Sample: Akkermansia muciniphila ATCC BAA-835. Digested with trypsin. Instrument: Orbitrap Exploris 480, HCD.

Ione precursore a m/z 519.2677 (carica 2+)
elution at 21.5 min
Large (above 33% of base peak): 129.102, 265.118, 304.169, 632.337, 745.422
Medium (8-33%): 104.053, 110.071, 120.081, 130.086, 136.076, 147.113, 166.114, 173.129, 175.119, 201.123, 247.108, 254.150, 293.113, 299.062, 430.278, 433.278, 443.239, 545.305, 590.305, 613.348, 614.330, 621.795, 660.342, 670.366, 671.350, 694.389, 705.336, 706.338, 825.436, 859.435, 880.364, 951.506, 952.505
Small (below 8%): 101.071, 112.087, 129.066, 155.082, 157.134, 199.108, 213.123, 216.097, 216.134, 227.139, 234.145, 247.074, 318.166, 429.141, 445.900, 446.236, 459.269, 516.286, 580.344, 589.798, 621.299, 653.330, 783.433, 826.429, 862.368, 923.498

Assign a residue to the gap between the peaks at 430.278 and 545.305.
A residue mass of 115.027, that of aspartate (D), matches the observed gap of 115.027.

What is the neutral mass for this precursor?
Using (m/z − 1.00728) × 2, the mass is 1036.521 Da.

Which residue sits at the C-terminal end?
Arginine, symbol R.

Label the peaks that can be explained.
* 175.119 = y_1
* 430.278 = y_4
* 545.305 = y_5
* 632.337 = y_6
* 745.422 = y_7
* 293.113 = b_2
* 614.330 = y_6-H2O
* 446.236 = y_8-NH3 2+
* 265.118 = a_2
* 112.087 = R-NH3 immonium
* 136.076 = Y immonium

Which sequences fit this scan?
EYISDAALR (99%)

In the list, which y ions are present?
y1, y4, y5, y6 and y7.